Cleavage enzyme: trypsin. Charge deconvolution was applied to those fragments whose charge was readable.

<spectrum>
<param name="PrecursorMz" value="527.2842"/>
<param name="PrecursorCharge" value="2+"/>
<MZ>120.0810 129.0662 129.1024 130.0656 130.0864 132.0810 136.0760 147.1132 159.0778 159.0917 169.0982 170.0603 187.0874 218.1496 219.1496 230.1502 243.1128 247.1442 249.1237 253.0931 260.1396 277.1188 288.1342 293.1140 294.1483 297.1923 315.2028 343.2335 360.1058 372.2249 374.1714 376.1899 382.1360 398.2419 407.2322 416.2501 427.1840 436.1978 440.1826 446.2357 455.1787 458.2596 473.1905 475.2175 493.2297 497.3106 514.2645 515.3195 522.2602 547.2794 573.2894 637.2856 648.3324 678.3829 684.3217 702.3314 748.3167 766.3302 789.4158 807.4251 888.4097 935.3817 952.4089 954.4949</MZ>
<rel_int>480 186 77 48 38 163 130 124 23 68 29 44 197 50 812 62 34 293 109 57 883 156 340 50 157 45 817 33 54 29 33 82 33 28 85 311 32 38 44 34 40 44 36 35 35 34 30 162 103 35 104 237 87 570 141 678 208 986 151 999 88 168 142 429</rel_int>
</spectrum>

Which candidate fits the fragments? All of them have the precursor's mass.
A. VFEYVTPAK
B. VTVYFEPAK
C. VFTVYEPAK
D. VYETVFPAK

Candidate A.

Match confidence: 0.99
Fragment matches: 147.1132 -> y1 | 218.1496 -> y2 | 315.2028 -> y3 | 416.2501 -> y4 | 515.3195 -> y5 | 678.3829 -> y6 | 807.4251 -> y7 | 954.4949 -> y8 | 247.1442 -> b2 | 376.1899 -> b3 | 129.1024 -> y1-H2O | 130.0864 -> y1-NH3 | 297.1923 -> y3-H2O | 398.2419 -> y4-H2O | 497.3106 -> y5-H2O | 789.4158 -> y7-H2O | 219.1496 -> a2 | 169.0982 -> internal PA | 249.1237 -> internal FE-CO | 277.1188 -> internal FE | 293.1140 -> internal EY | 440.1826 -> internal FEY | 493.2297 -> internal EYVT | 120.0810 -> immonium F | 136.0760 -> immonium Y